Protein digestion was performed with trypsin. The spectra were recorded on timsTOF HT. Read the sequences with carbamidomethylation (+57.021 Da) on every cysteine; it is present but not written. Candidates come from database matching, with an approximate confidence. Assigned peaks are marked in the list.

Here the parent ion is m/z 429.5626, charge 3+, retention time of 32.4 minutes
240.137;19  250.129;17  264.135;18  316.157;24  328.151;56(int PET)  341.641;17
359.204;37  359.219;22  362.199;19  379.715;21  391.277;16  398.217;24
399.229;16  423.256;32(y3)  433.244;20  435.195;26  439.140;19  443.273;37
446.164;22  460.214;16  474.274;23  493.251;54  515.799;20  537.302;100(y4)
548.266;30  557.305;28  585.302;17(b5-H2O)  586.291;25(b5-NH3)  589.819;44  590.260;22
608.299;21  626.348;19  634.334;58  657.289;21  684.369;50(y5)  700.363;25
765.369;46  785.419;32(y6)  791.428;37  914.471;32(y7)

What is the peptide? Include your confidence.
* FKPETFNYIK: very high